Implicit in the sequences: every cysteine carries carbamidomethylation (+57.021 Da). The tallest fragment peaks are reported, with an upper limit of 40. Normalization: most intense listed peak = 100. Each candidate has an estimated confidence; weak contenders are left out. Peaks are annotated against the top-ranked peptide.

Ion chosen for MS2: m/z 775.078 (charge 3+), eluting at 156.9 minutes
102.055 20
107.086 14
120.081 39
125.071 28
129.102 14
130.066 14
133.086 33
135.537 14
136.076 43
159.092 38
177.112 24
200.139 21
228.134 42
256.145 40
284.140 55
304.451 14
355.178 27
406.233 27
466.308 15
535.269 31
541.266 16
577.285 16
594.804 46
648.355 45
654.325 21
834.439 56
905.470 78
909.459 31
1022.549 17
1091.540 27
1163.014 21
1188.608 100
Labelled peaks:
* 102.055 = immonium E
* 129.102 = y1-H2O
* 136.076 = immonium Y
* 159.092 = y3-H2O^2
* 200.139 = a3
* 228.134 = b3
* 256.145 = internal PW-CO
* 284.140 = internal PW
* 355.178 = internal PWA
* 406.233 = y4
* 535.269 = y5
* 594.804 = y10^2
* 648.355 = y6
* 834.439 = y7
* 905.470 = y8
* 909.459 = b9
* 1022.549 = b10
* 1091.540 = y9
* 1188.608 = y10
Peptide call: GGILGYYQGLIPWAWIEASTK
Chance of being right: 99%
Lower-ranked matches: none
Modified residues: none
Chemical formula: C112H163N25O29
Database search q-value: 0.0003
Protein's organism: Saccharomyces cerevisiae
Observed mass: 2322.212 Da
Order taken from the database: G1-I3, L4-G9, A18-K21

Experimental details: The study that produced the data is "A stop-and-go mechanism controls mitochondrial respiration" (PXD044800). The sample was obtained from Saccharomyces cerevisiae. The sample: material: mitochondria. Proteins were proteolysed with trypsin. Acquisition instrument: Orbitrap Exploris 480.